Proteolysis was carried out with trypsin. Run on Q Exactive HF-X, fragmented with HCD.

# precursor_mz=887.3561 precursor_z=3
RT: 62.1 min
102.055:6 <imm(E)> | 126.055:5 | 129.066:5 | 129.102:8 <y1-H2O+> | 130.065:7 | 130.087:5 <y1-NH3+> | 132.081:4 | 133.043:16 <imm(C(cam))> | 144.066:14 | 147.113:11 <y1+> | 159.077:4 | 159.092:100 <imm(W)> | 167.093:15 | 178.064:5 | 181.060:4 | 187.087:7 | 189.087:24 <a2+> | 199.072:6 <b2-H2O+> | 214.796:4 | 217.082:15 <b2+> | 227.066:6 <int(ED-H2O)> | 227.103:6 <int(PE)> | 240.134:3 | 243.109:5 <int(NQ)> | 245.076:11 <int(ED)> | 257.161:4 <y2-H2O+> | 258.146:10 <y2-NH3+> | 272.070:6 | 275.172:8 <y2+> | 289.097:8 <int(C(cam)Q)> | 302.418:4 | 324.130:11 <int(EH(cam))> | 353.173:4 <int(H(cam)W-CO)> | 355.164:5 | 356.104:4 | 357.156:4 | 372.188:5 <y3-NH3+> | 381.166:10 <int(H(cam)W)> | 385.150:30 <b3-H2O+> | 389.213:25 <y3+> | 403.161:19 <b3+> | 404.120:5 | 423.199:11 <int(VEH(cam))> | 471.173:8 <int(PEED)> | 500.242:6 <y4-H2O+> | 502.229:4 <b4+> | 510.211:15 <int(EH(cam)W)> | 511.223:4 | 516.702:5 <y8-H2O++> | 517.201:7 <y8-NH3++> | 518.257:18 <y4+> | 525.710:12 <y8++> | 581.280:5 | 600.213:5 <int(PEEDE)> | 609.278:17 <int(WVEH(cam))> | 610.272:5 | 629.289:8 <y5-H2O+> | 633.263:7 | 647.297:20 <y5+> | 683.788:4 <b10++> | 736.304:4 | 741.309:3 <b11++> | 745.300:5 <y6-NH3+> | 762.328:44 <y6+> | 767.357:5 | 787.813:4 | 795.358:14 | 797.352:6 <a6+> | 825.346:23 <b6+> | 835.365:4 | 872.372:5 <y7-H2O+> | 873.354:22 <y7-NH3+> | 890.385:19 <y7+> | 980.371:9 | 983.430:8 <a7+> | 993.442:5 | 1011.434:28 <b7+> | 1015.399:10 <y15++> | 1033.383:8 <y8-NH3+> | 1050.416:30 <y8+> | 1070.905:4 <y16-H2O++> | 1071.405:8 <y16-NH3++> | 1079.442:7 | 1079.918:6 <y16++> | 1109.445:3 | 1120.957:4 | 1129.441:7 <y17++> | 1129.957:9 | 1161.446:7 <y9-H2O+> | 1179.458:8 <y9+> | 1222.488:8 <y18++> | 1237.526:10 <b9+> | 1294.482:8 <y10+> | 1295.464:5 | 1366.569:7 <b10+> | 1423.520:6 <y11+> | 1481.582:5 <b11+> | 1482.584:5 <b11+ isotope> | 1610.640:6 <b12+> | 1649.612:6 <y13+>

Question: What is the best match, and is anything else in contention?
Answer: DTWVEH(cam)WPEEDEC(cam)QDEENQK (highly likely)

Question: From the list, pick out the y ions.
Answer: y1, y2, y3, y4, y5, y6, y7, y8, y9, y10, y11, y13, y15, y16, y17 and y18.